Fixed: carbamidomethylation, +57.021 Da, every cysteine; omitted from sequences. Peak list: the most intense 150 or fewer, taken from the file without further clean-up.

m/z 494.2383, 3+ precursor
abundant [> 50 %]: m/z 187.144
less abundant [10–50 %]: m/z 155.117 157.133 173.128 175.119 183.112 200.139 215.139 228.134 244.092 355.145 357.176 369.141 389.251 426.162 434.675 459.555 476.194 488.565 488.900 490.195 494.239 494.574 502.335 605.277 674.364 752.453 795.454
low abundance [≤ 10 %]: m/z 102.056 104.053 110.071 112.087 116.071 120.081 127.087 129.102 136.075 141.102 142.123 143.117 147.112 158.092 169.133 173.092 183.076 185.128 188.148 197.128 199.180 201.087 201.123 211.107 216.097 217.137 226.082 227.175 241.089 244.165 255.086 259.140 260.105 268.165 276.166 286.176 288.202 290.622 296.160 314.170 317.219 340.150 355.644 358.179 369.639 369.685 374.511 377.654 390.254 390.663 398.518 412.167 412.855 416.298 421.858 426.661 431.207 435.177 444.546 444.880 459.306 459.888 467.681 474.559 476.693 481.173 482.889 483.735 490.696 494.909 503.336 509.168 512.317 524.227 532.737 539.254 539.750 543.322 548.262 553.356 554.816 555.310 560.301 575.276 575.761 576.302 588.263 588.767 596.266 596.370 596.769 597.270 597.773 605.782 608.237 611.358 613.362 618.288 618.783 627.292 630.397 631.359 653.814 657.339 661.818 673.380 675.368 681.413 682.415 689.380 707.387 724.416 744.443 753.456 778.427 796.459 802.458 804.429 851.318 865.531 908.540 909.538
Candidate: NINEVENQILTR with a calcium ion in place of two protons (+37.947 Da) (unlocalised), probability 0.90
Source protein: F-actin cross-linking protein (DPMN_090261, A0A9D4KXE1)
Peak assignments:
494.239 p 3+
175.119 y1
200.139 a2
488.565 p-NH3 3+
389.251 y3
228.134 b2
494.574 p 3+ 13C
502.335 y4
488.900 p-NH3 3+ 13C
630.397 y5
276.166 y2
744.443 y6
509.168 b4
211.107 b2-NH3
112.087 imm R-NH3
613.362 y5-NH3
494.909 p 3+ 13C2
259.140 y2-NH3
627.292 y10 2+
158.092 y1-NH3
102.056 imm E
608.237 b5
618.783 y10-NH3 2+
390.254 y3 13C
618.288 y10-H2O 2+
481.173 a4
503.336 y4 13C
851.318 b7

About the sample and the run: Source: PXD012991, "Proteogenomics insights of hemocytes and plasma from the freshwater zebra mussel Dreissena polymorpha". The specimen is from Dreissena polymorpha. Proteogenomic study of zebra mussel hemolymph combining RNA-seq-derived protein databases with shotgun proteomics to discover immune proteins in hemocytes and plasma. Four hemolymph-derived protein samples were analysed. The proteins had been digested by trypsin. The peptides were measured on Q Exactive.